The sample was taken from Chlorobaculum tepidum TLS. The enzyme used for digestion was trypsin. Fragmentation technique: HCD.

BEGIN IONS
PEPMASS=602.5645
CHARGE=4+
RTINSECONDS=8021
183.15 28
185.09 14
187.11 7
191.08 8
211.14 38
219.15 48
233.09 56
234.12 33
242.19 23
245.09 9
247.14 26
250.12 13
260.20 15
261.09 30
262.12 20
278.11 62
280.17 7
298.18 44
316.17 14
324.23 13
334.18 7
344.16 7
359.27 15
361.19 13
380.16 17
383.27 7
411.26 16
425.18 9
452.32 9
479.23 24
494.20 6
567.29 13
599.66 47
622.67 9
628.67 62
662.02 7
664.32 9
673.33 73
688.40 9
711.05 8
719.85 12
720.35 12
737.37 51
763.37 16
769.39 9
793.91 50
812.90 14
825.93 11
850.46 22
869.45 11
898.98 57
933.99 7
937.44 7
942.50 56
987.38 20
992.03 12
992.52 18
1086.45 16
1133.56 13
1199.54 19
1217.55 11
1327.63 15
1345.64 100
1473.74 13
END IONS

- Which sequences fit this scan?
  YNFVSPIIKPDNMEREDVLK [confident]

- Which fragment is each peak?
  1345.64 (y11) | 673.33 (y11²⁺) | 628.67 (y16³⁺) | 278.11 (b2) | 898.98 (y15²⁺) | 942.50 (y16²⁺) | 737.37 (y12²⁺) | 793.91 (y13²⁺) | 219.15 (FV-CO internal) | 599.66 (y15³⁺) | 298.18 (SPI internal) | 211.14 (PI internal) | 234.12 (NF-CO internal) | 261.09 (b2-NH3) | 183.15 (PI-CO internal) | 247.14 (FV internal) | 242.19 (y2-H2O) | 850.46 (y14²⁺) | 262.12 (NF internal) | 411.26 (SPII internal) | 359.27 (y3) | 260.20 (y2) | 1327.63 (y11-H2O) | 316.17 (FVS-H2O internal) | 185.09 (SP internal) | 1133.56 (y9) | 324.23 (PII internal) | 1473.74 (y12) | 250.12 (a2) | 361.19 (NFV internal) | 567.29 (y9²⁺) | 992.03 (y17²⁺) | 425.18 (b3) | 452.32 (PIIK internal) | 664.32 (y11-H2O²⁺) | 280.17 (SPI-H2O internal) | 334.18 (FVS internal) | 187.11 (VS internal) | 933.99 (y16-NH3²⁺)

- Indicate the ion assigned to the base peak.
  The peak at m/z 1345.64 is y11: the last 11 residues (PDNMEREDVLK), charge 1+.

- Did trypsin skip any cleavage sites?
  The count is 1, after R15.

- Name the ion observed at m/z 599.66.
  The peak at m/z 599.66 comes from y15³⁺, that is, the last 15 residues (PIIKPDNMEREDVLK), charge 3+.